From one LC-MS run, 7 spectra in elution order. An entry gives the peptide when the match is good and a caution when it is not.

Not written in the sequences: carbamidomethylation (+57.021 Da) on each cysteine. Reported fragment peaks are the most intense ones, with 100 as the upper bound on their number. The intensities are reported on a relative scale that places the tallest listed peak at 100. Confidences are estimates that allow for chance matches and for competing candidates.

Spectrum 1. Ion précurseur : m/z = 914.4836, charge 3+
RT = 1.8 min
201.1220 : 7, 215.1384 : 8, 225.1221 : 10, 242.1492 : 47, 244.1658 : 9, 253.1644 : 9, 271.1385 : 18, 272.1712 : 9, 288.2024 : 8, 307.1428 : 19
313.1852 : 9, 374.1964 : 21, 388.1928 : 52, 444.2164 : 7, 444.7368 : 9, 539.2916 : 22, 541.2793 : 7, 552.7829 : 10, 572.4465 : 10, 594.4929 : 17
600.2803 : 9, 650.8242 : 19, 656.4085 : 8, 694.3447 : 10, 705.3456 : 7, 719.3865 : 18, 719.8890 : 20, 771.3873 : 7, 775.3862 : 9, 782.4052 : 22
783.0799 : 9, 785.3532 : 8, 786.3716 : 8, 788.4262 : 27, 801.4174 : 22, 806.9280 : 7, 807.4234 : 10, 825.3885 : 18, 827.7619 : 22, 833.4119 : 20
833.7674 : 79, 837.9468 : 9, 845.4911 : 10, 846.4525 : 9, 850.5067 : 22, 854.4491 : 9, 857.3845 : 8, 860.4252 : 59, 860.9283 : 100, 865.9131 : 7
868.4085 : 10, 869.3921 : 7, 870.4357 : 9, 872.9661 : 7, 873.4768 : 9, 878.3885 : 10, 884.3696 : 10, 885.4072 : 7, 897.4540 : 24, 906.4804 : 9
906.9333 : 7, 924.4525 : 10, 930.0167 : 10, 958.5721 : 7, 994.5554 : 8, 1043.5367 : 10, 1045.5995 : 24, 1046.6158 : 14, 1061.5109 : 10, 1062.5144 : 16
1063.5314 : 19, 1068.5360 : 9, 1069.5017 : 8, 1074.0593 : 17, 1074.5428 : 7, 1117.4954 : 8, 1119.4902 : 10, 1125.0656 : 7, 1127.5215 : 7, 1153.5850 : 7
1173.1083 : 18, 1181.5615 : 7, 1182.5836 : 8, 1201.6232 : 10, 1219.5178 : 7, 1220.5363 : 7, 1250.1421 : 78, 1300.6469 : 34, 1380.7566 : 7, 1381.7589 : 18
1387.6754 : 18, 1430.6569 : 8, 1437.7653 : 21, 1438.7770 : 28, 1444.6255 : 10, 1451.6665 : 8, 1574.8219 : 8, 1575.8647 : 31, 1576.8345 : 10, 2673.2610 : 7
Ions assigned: [(845.49, "y7"), (958.57, "y8 +L"), (1045.60, "y9 +S"), (1380.76, "y12 +PTH"), (1437.77, "y13 +G"), (719.39, "y13^2"), (1574.82, "y14 +H"), (872.97, "y16^2 +AV"), (1074.06, "y19^2 +CQ[Deamidated]L"), (1173.11, "y21^2 +PT"), (1201.62, "y22^2 +G"), (801.42, "y22^3"), (1250.14, "y23^2 +P"), (833.77, "y23^3"), (242.15, "b2 +LQ"), (225.12, "b2-17"), (771.39, "b15-17^2"), (719.89, "y13^2 13C"), (1381.76, "y12 13C"), (1438.78, "y13 13C")]
Peptide: LQPGPTCQ[Deamidated]LAVHGPTHSLTLSQLQR selected as M+1 80%

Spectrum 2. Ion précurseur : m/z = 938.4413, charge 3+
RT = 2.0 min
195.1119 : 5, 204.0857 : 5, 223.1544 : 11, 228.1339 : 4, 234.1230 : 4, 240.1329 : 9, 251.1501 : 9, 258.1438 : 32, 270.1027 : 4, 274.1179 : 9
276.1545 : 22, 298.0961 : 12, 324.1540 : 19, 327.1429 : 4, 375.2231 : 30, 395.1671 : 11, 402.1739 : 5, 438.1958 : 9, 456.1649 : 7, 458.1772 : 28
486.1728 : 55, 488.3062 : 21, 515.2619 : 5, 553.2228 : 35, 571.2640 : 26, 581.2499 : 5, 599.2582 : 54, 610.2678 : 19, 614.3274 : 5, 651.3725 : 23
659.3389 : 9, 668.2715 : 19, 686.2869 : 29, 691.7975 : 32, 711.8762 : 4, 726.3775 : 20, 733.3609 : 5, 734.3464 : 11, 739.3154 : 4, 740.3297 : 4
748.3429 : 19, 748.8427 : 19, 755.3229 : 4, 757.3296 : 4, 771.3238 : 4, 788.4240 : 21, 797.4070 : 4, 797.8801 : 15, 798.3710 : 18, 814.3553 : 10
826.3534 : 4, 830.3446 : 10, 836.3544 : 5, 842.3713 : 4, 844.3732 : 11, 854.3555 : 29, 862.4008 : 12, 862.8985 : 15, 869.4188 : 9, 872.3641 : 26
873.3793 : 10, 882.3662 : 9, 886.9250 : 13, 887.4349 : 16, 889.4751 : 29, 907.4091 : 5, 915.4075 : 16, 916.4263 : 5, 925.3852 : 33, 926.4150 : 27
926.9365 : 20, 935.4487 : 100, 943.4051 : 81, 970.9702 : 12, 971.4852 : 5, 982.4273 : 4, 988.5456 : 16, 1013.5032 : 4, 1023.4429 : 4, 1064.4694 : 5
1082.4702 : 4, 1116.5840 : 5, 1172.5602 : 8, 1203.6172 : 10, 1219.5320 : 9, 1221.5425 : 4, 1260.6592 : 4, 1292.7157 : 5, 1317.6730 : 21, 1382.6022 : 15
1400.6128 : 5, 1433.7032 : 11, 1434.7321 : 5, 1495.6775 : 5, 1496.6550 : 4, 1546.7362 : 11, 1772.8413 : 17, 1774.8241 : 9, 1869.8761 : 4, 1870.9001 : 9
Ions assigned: [(276.15, "y2 +EK"), (375.22, "y3 +V"), (488.31, "y4 +I"), (651.37, "y5 +Y"), (788.42, "y6 +H"), (889.48, "y7 +T"), (988.55, "y8 +V"), (1116.58, "y9 +Q"), (1203.62, "y10 +S"), (1260.66, "y11 +G"), (1317.67, "y12 +G"), (659.34, "y12^2"), (1546.74, "y14 +ND"), (1772.84, "y16 +PE"), (886.93, "y16^2"), (1869.88, "y17 +P"), (935.45, "y17^2"), (970.97, "y18^2 +A"), (486.17, "b4"), (599.26, "b5 +I"), (686.29, "b6 +S"), (872.36, "b7 +W"), (943.41, "b8 +A"), (1219.53, "b22^2"), (258.14, "y2-18"), (926.94, "y17-17^2"), (581.25, "b5-18"), (668.27, "b6-18"), (854.36, "b7-18"), (925.39, "b8-18"), (739.32, "b13-18^2"), (458.18, "a4"), (571.26, "a5"), (844.37, "a7"), (915.41, "a8"), (195.11, "internal PP"), (223.15, "internal HI-28"), (228.13, "internal QV"), (251.15, "internal HI"), (270.10, "internal CH-28"), (274.12, "internal SW"), (298.10, "internal CH"), (324.15, "internal PPE"), (402.17, "internal THY"), (438.20, "internal PPEN"), (515.26, "internal THYI"), (553.22, "internal PPEND")]
Peptide: TSCHISWAPPENDGGSQVTHYIVEK selected as M+1 99%
PTMs: only the fixed ones
Formula: C122H182N34O41S
Explained intensity: 67%

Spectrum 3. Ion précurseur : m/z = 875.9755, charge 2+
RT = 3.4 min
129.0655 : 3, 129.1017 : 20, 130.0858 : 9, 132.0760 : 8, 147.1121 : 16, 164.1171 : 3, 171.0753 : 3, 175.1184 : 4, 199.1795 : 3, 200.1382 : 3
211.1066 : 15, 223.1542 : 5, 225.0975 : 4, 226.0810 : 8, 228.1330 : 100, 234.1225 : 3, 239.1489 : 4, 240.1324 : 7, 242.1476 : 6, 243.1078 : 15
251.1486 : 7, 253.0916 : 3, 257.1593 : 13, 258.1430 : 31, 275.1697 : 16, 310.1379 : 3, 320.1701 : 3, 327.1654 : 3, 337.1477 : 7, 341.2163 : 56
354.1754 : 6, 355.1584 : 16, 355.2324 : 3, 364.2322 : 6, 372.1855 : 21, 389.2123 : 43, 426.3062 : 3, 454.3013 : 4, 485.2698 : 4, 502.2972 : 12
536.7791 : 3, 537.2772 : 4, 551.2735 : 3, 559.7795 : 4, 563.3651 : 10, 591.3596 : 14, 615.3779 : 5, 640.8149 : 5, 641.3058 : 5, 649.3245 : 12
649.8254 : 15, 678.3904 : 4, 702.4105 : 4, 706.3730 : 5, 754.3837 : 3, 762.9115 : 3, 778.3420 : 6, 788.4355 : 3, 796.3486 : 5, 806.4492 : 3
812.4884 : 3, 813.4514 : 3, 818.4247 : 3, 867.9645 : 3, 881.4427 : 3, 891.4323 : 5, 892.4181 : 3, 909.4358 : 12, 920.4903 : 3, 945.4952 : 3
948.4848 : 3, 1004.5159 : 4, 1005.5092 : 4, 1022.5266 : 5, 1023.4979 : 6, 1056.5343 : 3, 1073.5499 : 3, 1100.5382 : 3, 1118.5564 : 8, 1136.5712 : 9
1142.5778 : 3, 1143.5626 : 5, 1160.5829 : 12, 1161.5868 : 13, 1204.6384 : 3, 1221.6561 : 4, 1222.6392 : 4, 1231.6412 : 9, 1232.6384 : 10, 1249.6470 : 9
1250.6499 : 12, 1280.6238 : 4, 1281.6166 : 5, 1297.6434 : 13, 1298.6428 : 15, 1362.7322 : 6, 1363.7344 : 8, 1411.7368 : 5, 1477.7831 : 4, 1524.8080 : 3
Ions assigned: [(147.11, "y1 +K"), (275.17, "y2 +Q"), (389.21, "y3 +N"), (502.30, "y4 +I"), (615.38, "y5 +L"), (702.41, "y6 +S"), (945.50, "y8 +NT[Formyl]"), (1073.55, "y9 +Q"), (537.28, "y9^2"), (1160.58, "y10 +S"), (1297.64, "y11 +H"), (649.32, "y11^2"), (228.13, "b2 +VQ"), (341.22, "b3 +L"), (454.30, "b4 +L"), (591.36, "b5 +H"), (678.39, "b6 +S"), (806.45, "b7 +Q"), (920.49, "b8 +N"), (1136.57, "b10 +T[Formyl]S"), (1249.65, "b11 +L"), (1362.73, "b12 +I"), (129.10, "y1-18"), (130.09, "y1-17"), (257.16, "y2-18"), (258.14, "y2-17"), (372.19, "y3-17"), (485.27, "y4-17"), (1056.53, "y9-17"), (1142.58, "y10-18"), (1143.56, "y10-17"), (1280.62, "y11-17"), (640.81, "y11-17^2"), (211.11, "b2-17"), (788.44, "b7-18"), (1118.56, "b10-18"), (559.78, "b10-18^2"), (1231.64, "b11-18"), (200.14, "a2"), (426.31, "a4"), (563.37, "a5"), (1221.66, "a11"), (223.15, "internal LH-28"), (225.10, "internal HS"), (242.15, "internal QL"), (243.11, "internal QN"), (251.15, "internal LH"), (355.23, "internal QLL"), (364.23, "internal LLH"), (649.83, "y11^2 13C"), (1161.59, "y10 13C"), (1232.64, "b11-18 13C"), (1250.65, "b11 13C"), (1281.62, "y11-17 13C"), (1298.64, "y11 13C"), (1363.73, "b12 13C")]
Peptide: VQLLHSQNT[Formyl]SLINQK 75% or VQLLHSQNTS[Formyl]LINQK 15%
The site of the modification is ambiguous.

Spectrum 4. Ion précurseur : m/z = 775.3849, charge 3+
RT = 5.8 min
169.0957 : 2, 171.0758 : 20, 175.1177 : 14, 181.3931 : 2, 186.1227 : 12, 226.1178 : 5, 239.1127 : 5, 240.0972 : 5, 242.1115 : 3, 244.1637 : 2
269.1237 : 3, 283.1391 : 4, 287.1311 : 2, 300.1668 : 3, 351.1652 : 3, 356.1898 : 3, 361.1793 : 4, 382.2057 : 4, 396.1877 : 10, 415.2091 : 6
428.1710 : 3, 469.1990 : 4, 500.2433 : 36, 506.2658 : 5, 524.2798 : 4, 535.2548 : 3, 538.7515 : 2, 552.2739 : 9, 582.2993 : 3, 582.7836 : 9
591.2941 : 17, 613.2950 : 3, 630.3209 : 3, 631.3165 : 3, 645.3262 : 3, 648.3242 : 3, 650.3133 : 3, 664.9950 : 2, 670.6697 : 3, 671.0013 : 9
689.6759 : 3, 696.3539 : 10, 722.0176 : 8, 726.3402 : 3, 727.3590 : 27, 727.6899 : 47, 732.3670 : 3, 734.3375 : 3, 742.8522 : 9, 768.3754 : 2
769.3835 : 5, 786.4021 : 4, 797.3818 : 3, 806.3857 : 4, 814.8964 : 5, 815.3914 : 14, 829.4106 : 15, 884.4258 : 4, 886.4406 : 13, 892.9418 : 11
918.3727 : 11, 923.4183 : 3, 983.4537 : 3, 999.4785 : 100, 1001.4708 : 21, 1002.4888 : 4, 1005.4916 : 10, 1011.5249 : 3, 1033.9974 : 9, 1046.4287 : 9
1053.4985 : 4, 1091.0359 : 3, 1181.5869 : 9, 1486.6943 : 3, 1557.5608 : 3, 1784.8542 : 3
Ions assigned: [(175.12, "y1 +R"), (361.18, "y3 +GE"), (645.33, "y6 +GLN"), (829.41, "y8 +PS"), (415.21, "y8^2"), (999.48, "y10 +P[Oxidation]G"), (500.24, "y10^2"), (742.85, "y15^2"), (1005.49, "y20^2"), (1034.00, "y21^2 +G"), (689.68, "y21^3"), (727.36, "y22^3 +P[Oxidation]"), (428.17, "b5"), (287.13, "y2-17"), (734.34, "y15-17^2"), (240.10, "b3-18"), (242.11, "internal GPS"), (300.17, "internal NGK"), (356.19, "internal GKP[Oxidation]G"), (469.20, "internal P[Oxidation]GP[Oxidation]QG"), (727.69, "y22^3 13C")]
Peptide: GSP[Oxidation]GP[Oxidation]QGVKGENGKP[Oxidation]GPSGLNGER 25%

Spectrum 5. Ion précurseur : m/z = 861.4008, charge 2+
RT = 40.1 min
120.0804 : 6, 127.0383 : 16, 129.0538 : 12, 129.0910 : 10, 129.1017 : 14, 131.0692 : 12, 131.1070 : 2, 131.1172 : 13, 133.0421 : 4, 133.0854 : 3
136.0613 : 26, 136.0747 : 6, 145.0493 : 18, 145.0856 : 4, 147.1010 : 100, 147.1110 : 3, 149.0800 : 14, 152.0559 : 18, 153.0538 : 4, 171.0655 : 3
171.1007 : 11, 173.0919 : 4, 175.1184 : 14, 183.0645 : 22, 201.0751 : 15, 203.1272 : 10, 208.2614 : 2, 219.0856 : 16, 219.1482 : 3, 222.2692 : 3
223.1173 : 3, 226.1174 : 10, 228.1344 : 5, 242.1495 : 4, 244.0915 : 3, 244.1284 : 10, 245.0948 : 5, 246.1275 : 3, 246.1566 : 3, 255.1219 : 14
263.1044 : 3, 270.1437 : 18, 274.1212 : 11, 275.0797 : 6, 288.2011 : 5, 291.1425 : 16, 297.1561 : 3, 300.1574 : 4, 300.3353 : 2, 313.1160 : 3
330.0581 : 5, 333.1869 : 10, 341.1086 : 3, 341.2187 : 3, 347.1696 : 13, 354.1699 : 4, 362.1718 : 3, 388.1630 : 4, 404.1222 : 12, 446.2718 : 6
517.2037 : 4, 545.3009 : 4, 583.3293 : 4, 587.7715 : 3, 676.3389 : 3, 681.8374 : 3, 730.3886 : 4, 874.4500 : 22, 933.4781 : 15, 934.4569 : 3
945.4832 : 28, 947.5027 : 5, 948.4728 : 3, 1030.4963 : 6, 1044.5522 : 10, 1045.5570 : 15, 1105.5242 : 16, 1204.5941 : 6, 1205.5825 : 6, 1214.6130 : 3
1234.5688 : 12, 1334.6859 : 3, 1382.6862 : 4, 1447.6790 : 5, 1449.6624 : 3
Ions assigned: [(175.12, "y1 +R"), (246.16, "y2 +A"), (333.19, "y3 +S"), (446.27, "y4 +L"), (583.33, "y5 +H"), (730.39, "y6 +F"), (874.45, "y8 +GS"), (945.48, "y9 +A"), (1044.55, "y10 +V"), (1204.59, "y11 +C"), (1447.68, "y13 +NE"), (274.12, "b2 +LC"), (388.16, "b3 +N"), (517.20, "b4 +E"), (246.13, "a2"), (120.08, "immonium F"), (133.04, "immonium C(cam)"), (1045.56, "y10 13C")]
Peptide: LCNECVAGSFHLSAR selected as M+1 99%
PTMs: only the fixed ones
Formula: C71H113N23O23S2
Explained intensity: 20%

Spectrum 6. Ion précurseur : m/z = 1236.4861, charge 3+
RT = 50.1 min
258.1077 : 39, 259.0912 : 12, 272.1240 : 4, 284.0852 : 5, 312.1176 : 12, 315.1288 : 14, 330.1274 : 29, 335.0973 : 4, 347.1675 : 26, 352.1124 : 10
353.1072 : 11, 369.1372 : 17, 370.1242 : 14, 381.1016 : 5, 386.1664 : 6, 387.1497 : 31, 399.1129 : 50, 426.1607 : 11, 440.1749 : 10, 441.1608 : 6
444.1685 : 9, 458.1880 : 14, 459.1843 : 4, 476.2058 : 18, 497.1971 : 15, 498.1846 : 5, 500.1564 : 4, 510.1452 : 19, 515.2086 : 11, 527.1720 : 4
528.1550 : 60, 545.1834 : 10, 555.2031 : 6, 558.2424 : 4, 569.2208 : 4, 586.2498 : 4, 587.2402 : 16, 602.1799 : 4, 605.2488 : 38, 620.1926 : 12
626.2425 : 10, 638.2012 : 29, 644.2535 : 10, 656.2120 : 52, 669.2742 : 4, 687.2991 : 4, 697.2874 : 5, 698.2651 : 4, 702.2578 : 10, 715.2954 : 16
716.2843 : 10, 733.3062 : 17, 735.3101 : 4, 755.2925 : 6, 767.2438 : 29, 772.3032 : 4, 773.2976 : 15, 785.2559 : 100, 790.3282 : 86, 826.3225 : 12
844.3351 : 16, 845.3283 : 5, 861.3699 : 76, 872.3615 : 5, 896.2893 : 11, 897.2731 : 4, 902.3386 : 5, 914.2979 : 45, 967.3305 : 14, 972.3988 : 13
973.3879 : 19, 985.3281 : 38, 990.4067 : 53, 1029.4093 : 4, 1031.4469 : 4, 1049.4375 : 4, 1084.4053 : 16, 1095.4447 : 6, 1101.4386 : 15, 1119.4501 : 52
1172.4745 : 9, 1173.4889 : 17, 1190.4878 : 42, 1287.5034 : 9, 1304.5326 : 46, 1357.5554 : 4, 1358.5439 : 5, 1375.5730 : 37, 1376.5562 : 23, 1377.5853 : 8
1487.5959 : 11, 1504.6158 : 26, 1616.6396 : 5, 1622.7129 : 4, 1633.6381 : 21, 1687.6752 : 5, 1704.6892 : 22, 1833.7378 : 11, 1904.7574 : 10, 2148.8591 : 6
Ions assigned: [(347.17, "y3 +DGR"), (476.21, "y4 +E"), (605.25, "y5 +E"), (733.31, "y6 +Q"), (790.33, "y7 +G"), (861.37, "y8 +A"), (990.41, "y9 +E"), (1119.45, "y10 +E"), (1190.49, "y11 +A"), (1304.53, "y12 +N"), (1375.57, "y13 +A"), (1504.62, "y14 +E"), (1633.64, "y15 +E"), (1704.69, "y16 +A"), (1833.74, "y17 +E"), (1904.76, "y18 +A"), (545.18, "b5"), (1101.44, "b10"), (1616.64, "b15"), (459.18, "y4-17"), (587.24, "y5-18"), (715.30, "y6-18"), (716.28, "y6-17"), (773.30, "y7-17"), (387.15, "y7-17^2"), (844.34, "y8-17"), (972.40, "y9-18"), (973.39, "y9-17"), (1172.47, "y11-18"), (1287.50, "y12-17"), (644.25, "y12-17^2"), (1357.56, "y13-18"), (1358.54, "y13-17"), (1487.60, "y14-17"), (1687.68, "y16-17"), (284.09, "b3-17"), (399.11, "b4-17"), (527.17, "b5-18"), (528.16, "b5-17"), (656.21, "b6-17"), (785.26, "b7-17"), (914.30, "b8-17"), (985.33, "b9-17"), (1084.41, "b10-17"), (258.11, "internal EQ"), (259.09, "internal EE"), (272.12, "internal AEA"), (312.12, "internal EEA-18"), (315.13, "internal EAN"), (330.13, "internal EEA"), (386.17, "internal EANA"), (444.17, "internal EEAN"), (458.19, "internal QEEA")]
Peptide: QDGDEQEEAVEEEAGGEAEAEEANAEEAGQEEDGR selected as M+1 85% or QDGDEQ[Deamidated]EEAVEEEAGGEAEAEEANAEEAGQEEDGR 10%
The 1 Da shift has two readings: isotope or deamidation.
PTMs: none
Formula: C143H216N42O74
Explained intensity: 76%

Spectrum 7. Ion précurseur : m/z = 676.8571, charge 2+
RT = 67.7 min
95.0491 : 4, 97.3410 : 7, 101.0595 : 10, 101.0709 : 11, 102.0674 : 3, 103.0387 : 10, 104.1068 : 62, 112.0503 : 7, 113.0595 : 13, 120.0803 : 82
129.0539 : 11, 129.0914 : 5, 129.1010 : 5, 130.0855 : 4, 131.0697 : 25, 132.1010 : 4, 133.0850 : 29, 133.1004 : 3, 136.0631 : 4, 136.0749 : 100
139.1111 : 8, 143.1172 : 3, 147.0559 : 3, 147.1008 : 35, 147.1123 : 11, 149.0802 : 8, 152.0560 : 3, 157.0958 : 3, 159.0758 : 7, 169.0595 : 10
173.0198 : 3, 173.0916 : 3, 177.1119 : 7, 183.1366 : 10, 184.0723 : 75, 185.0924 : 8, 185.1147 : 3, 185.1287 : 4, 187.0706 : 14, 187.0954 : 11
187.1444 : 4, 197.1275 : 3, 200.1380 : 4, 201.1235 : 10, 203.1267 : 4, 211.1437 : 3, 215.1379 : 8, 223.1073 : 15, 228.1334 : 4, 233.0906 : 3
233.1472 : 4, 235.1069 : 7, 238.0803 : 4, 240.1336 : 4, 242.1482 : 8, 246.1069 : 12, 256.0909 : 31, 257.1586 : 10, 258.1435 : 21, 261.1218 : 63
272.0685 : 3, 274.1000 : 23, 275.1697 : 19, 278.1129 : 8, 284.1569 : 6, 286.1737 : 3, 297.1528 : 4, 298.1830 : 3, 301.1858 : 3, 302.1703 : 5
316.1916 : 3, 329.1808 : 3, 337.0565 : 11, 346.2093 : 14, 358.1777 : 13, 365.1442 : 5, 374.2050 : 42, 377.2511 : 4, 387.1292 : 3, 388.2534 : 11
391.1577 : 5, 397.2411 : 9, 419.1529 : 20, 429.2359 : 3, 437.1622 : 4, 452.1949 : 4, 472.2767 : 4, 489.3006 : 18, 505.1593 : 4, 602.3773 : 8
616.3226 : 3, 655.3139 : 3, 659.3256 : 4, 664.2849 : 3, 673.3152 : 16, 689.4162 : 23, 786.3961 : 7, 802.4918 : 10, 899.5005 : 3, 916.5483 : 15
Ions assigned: [(147.11, "y1 +K"), (275.17, "y2 +Q"), (388.25, "y3 +L"), (489.30, "y4 +T"), (602.38, "y5 +L"), (689.42, "y6 +S"), (802.49, "y7 +L"), (916.55, "y8 +N"), (187.07, "b2 +[Formyl]-SA"), (274.10, "b3 +S"), (437.16, "b4 +Y"), (664.28, "b6 +NL"), (129.10, "y1-18"), (130.09, "y1-17"), (257.16, "y2-18"), (258.14, "y2-17"), (472.28, "y4-17"), (899.50, "y8-17"), (169.06, "b2-18"), (256.09, "b3-18"), (419.15, "b4-18"), (159.08, "a2"), (246.11, "a3"), (284.16, "internal SLT-18"), (302.17, "internal SLT"), (365.14, "internal SYN"), (101.07, "immonium Q"), (136.07, "immonium Y")]
Peptide: [Formyl]-SASYNLSLTLQK 60% or S[Formyl]ASYNLSLTLQK 25%
The site of the modification is ambiguous.

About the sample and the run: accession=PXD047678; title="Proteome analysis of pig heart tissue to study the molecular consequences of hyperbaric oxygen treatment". The sample was prepared from Sus scrofa domesticus. The sample: material: heart tissue (left ventricle); treatment: control (normobaric ventilation); extract: Triton X-100 soluble supernatant. The digesting enzyme was trypsin. The fragmentation method was HCD, and the measurements were made on Q Exactive.